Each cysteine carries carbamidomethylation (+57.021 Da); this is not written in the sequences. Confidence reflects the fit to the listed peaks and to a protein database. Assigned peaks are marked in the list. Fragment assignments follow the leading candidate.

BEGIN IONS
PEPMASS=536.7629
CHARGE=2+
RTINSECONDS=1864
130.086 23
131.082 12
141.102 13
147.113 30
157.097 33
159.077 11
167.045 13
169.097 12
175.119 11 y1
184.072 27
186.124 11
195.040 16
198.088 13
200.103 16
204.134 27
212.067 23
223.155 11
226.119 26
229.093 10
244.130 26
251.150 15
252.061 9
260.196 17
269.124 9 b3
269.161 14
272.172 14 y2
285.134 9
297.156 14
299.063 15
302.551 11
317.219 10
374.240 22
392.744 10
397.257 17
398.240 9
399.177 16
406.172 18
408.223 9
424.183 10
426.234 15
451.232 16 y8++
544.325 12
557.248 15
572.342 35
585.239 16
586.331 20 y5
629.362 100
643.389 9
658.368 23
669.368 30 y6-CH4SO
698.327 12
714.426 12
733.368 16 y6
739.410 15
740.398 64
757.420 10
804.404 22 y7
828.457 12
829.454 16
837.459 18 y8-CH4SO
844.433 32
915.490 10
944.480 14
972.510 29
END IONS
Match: GNPAM[Oxidation]SNLPR
Reliability: probable, 90%
Not ruled out: nothing close
PTMs: oxidation on M5
Molecular formula: C43H73N15O15S
Theoretical neutral mass: 1071.5131 Da
Error: -1.8 ppm
Matched intensity: 13%
Backbone bonds with an ion: 6 of 9
From protein: Ferredoxin--nitrite reductase, chloroplastic (KK1_046628, A0A151UD23)
Protein positions: 232-241
Species: Cajanus cajan
Observed mass: 1071.511 Da
Order taken from the database: G1-N2, S6-L8
Probably co-isolated: NNGENFHIK (2+), giving 147.113 (y1) | 229.093 (b2) | 260.196 (y2) | 397.257 (y3) | 544.325 (y4) | 658.368 (y5) | 844.433 (y7)

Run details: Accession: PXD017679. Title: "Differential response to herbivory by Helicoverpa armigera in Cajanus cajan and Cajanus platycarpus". Sampled organism(s): Cajanus cajan. Experimental condition: material: leaf. Enzymatic digestion was performed using trypsin. The instrument used was Q Exactive HF.